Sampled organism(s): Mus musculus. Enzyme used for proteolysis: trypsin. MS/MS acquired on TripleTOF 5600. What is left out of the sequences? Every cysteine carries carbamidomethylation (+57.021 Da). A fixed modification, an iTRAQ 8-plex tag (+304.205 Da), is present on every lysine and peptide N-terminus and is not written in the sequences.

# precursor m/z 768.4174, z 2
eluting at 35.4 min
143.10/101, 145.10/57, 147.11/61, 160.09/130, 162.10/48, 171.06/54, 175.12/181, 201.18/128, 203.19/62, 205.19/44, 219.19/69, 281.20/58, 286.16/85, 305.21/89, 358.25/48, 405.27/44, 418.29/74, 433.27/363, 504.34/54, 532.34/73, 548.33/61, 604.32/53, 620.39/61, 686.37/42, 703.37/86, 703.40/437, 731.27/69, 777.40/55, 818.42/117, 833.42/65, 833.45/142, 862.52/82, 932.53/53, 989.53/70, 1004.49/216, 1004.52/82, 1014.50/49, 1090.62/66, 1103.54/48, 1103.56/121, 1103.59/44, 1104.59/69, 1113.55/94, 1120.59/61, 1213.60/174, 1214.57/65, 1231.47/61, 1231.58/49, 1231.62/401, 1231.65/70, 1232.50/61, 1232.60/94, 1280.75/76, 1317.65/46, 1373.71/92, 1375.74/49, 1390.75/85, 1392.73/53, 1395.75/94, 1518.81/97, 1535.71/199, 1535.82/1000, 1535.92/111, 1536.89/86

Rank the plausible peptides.
QVWDVGMLQR
Chance of being right: 99%
Lower-ranked matches: -

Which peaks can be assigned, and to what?
175.12 [y1] | 604.32 [y5] | 703.40 [y6] | 818.42 [y7] | 1004.49 [y8] | 1103.56 [y9] | 433.27 [b1] | 532.34 [b2] | 833.45 [b4] | 932.53 [b5] | 989.53 [b6] | 1120.59 [b7] | 686.37 [y6-NH3] | 1103.54 [b7-NH3] | 405.27 [a1] | 504.34 [a2]

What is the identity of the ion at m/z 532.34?
m/z 532.34 is b2: the first 2 residues (QV), charge 1+.

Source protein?
Mevalonate kinase (Mvk, Q9R008), residues 60 to 69.